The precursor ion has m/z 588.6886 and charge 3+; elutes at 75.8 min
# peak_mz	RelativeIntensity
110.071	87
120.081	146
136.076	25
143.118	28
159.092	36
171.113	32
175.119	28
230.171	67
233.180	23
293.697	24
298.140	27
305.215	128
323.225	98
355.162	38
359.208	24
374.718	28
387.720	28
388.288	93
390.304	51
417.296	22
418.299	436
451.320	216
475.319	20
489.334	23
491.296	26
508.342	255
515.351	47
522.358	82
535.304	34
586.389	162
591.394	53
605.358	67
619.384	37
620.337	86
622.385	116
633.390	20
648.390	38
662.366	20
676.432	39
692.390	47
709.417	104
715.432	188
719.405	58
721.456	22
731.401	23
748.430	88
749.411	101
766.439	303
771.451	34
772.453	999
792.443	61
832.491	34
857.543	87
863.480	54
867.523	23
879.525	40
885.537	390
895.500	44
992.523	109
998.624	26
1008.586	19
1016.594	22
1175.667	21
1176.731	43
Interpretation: [TMTpro]-LPAEGLLGSNGK[TMTpro]
Match confidence: 0.99
Lower-ranked matches: nothing close
Modifications: a TMTpro tag on the N-terminus and a TMTpro tag on K12 | Molecular formula: C66[13C]14H136N16[15N]4O23 | Theoretical neutral mass: 1763.0438 Da | Precursor error: +0.1 ppm | Share of listed intensity explained: 70% | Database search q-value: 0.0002 | From protein: SH2 domain containing 5 (Sh2d5, A0A096MJD8) | Position in protein: 260-271 | Organism: Rattus norvegicus | Residues the ladder does not order: none
Fragment matches: 143.118: int(GL-CO), 171.113: int(GL), 298.140: int(PAE), 305.215: intact tag, 355.162: int(PAEG), 374.718: y(5)-H2O++, 390.304: a(1), 418.299: b(1), 451.320: y(1), 508.342: y(2), 515.351: b(2), 586.389: b(3), 605.358: y(3)-NH3, 622.385: y(3), 692.390: y(4)-NH3, 709.417: y(4), 715.432: b(4), 748.430: y(5)-H2O, 749.411: y(5)-NH3, 766.439: y(5), 772.453: b(5), 857.543: a(6), 867.523: b(6)-H2O, 879.525: y(6), 885.537: b(6), 998.624: b(7)

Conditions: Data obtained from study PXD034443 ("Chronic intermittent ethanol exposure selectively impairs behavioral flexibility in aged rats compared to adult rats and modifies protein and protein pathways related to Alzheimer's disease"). The material is from Rattus norvegicus. Experimental condition: material: hippocampus; time: young adult (8 weeks old at start); tmt mix: ethanol gavage and water gavage rats; fraction: 11. Digestion: trypsin. The instrument in this experiment was Q Exactive HF.